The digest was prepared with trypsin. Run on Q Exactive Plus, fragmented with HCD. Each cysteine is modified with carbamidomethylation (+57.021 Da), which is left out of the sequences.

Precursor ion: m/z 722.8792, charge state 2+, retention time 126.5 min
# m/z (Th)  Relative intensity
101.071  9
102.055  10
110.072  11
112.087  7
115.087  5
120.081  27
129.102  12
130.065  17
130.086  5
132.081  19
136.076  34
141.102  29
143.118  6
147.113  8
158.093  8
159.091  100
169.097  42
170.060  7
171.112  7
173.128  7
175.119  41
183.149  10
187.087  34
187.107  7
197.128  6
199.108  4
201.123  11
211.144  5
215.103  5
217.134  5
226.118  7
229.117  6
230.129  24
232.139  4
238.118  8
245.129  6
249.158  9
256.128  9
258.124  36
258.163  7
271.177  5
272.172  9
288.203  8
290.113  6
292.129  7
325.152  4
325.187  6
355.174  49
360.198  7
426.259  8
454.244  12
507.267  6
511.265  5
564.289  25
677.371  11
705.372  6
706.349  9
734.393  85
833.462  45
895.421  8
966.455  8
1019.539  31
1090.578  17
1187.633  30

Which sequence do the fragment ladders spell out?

A neutral mass of 1443.744 Da follows from the precursor at m/z 722.8792 with charge 2+.

The y-ion series, read from the C-terminus, with a start of 19.018 (water plus a proton):
y1 175.119: +156.101 = R
y2 232.139: +57.020 = G
y? 360.198: +128.059 = a gap that fits Q, or A + G (order open)
y? 507.267: +147.069 = F
y? 564.289: +57.022 = G
y? 677.371: +113.082 = L/I
y? 734.393: +57.022 = G
y? 833.462: +99.069 = V
y? 1019.539: +186.077 = W
y? 1090.578: +71.039 = A
y? 1187.633: +97.055 = P
What is left from the last y ion to MH+: 257.12 = a gap that fits A + W, or E + K, or E + Q (order open)

Reading the b ions from the N-terminus, with a proton (1.007) as the start:
b2 258.124: +257.117 = a gap that fits A + W, or E + Q (order open)
b3 355.174: +97.050 = P

What the steps support is [gap 257.117]PAWVGLGF[gap 128.059]GR; they leave the rest open. Each L may be isoleucine.

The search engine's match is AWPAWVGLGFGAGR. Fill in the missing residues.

257.117 Da is AW, whose residues add up to 257.116.
128.059 Da is GA, whose residues add up to 128.059.
Calculated mass 1443.741 Da; observed 1443.744 Da.

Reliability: very strong
Peaks accounted for: [(159.091, "imm(W)"), (734.393, "y8"), (355.174, "b3"), (833.462, "y9"), (169.097, "int PA"), (175.119, "y1"), (258.124, "b2"), (1019.539, "y10"), (1187.633, "y12"), (141.102, "int PA-CO"), (120.081, "imm(F)"), (564.289, "y6"), (230.129, "a2"), (1090.578, "y11"), (454.244, "int PAWV"), (677.371, "y7"), (158.093, "y1-NH3"), (171.112, "int GL"), (360.198, "y4"), (112.087, "imm(R-NH3)"), (507.267, "y5"), (143.118, "int GL-CO"), (511.265, "int PAWVG"), (232.139, "y2")]